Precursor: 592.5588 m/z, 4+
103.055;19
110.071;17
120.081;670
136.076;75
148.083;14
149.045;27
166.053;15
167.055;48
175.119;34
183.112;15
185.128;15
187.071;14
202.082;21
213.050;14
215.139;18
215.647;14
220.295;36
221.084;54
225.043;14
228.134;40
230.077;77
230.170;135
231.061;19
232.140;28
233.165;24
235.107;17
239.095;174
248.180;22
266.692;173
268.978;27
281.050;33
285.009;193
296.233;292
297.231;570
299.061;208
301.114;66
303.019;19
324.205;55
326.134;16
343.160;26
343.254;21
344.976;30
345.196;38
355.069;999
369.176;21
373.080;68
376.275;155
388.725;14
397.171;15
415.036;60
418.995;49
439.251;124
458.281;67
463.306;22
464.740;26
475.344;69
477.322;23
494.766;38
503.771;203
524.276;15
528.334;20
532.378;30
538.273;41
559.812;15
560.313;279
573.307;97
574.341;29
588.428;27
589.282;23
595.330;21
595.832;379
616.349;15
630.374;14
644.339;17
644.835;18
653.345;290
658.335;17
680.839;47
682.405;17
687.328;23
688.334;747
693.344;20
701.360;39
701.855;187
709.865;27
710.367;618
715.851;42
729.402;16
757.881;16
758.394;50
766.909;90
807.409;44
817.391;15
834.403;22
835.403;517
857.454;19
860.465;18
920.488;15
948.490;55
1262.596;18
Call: [+229.1629]-DIDDFLNDALETEDRK[+229.1629]
Match probability: 99%
Also possible: none found
Modified residues: a TMT 6/10/11-plex tag on the N-terminus and a TMT 6/10/11-plex tag on K16; Chemical formula: C96[13C]8H165N23[15N]2O37; Calculated mass: 2366.2007 Da; Error: +2.3 ppm; Intensity explained: 58%; Source protein: Uncharacterized protein (E8L03_19445, A0ABX6NJX2); Protein positions: 308-323; Organism: Oceanidesulfovibrio marinus; Order not shown by the fragments: none
Matched peaks:
120.081 imm(F)
185.128 int(AL)
187.071 int(DA)
202.082 int(ND-CO)
228.134 int(LN)
230.077 int(ND)
230.170 cleaved tag
231.061 int(DD)
266.692 y2++
301.114 int(NDA)
324.205 y3++
343.160 int(LND)
345.196 b1
376.275 y1
388.725 y4++
439.251 y5++
458.281 b2
494.766 y6-H2O++
503.771 y6++
532.378 y2
560.313 y7++
573.307 b3
595.832 y8++
630.374 y3-NH3
644.339 y9-H2O++
644.835 y9-NH3++
653.345 y9++
688.334 b4
701.360 y10-H2O++
701.855 y10-NH3++
710.367 y10++
758.394 y11-NH3++
766.909 y11++
807.409 a5
817.391 b5-H2O
835.403 b5
860.465 y5-NH3
920.488 a6
948.490 b6

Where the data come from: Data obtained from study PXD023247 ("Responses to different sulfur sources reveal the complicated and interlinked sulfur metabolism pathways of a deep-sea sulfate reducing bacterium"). The sample was sourced from Oceanidesulfovibrio marinus. The sample: run type: fraction series; strain: CS1; material: cells. Cleaved with trypsin. Setup: Q Exactive Plus, HCD.